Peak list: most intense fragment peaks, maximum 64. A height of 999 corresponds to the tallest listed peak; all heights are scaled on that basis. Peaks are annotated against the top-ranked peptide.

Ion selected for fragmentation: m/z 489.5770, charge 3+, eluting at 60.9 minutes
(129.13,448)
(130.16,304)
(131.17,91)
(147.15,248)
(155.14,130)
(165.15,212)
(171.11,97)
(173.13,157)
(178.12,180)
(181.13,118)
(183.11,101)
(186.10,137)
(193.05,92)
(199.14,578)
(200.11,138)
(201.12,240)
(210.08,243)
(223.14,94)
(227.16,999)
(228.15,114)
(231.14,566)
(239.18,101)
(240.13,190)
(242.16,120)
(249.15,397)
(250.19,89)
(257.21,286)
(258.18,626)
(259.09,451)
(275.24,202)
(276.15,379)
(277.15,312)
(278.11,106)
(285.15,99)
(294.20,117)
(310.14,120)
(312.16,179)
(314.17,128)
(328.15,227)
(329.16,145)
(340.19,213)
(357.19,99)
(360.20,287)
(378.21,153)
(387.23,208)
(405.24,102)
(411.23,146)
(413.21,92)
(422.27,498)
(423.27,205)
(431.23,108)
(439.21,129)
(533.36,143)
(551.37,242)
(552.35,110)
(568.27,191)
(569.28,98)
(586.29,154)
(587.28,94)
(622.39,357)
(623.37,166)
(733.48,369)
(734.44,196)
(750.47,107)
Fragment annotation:
m/z 129.13: y1-H2O
m/z 147.15: y1
m/z 249.15: a2
m/z 257.21: y2-H2O
m/z 258.18: y2-NH3
m/z 275.24: y2
m/z 276.15: y4++
m/z 360.20: b3-H2O
m/z 378.21: b3
m/z 405.24: y3-NH3
m/z 422.27: y3
m/z 533.36: y4-H2O
m/z 551.37: y4
m/z 552.35: y4 isotope
m/z 586.29: b5-H2O
m/z 622.39: y5
m/z 623.37: y5 isotope
m/z 750.47: y6
Peptide: EFTPELQAEFQK
Reliability: 0.99
Competing matches: n/a
Formula: C67H99N15O22
Bond coverage: 7 of 11
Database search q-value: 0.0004
Observed mass: 1465.709 Da
Residues whose order the peaks leave open: E1-T3, P4-L6

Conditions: Cleavage enzyme: trypsin. Tandem mass spectra were obtained by HCD. MS2 resolution: low (0.5 m/z tolerance).